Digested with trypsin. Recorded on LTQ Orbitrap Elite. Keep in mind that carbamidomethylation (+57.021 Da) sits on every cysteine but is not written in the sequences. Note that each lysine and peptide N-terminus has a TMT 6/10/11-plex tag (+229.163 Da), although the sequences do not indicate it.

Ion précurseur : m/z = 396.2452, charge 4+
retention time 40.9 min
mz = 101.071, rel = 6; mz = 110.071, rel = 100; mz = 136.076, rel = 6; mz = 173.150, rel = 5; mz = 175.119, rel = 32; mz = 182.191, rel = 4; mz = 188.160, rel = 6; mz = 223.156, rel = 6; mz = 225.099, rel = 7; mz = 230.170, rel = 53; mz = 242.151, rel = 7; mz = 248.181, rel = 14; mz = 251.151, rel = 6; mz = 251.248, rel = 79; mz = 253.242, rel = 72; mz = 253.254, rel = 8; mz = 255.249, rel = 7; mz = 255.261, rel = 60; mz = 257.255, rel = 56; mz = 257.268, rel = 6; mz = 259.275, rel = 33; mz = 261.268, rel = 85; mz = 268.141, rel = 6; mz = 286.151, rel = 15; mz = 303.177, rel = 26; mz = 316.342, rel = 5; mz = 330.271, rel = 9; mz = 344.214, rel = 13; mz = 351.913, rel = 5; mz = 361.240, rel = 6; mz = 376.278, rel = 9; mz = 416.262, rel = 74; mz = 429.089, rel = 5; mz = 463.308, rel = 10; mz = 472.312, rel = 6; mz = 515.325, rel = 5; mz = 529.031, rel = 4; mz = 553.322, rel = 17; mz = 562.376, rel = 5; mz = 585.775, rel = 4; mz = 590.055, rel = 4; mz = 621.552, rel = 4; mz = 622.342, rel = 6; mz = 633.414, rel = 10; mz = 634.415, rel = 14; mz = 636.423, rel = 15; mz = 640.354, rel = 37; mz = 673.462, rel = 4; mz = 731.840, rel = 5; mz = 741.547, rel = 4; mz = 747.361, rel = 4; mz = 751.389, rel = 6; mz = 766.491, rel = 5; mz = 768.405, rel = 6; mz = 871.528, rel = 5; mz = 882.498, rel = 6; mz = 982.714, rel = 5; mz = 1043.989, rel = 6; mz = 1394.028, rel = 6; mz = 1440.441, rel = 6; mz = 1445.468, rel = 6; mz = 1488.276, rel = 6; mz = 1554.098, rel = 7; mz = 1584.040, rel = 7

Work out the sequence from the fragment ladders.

The precursor has m/z 396.2452 and charge 4+, which gives a neutral mass of 1580.952 Da.

Beginning at water plus a proton (19.018), read the y ions from the C-terminus:
y1 175.119: +156.101 = R
y2 303.177: +128.058 = Q
y3 416.262: +113.085 = L/I
y4 553.322: +137.060 = H
y5 640.354: +87.032 = S
y6 768.405: +128.051 = Q
Subtracting the last y ion from MH+: 813.55 = a gap (residues unknown)

These steps get as far as <813.55>QSHLQR, leaving the gaps open. Leu and Ile weigh the same, so both are written L.

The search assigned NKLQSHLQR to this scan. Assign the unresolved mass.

(+229.16)-NK(+229.16)L accounts for the 813.55 gap (calc. 813.548).
Its calculated mass is 1580.952 Da, and the precursor gives 1580.952.

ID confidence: near certain
Fragment assignments: imm(Q) = 101.071, imm(H) = 110.071, y1 = 175.119, intact tag = 230.170, y2-NH3 = 286.151, y2 = 303.177, b1 = 344.214, y3 = 416.262, b5++ = 515.325, y4 = 553.322, y5-H2O = 622.342, y5 = 640.354, y6-NH3 = 751.389, y6 = 768.405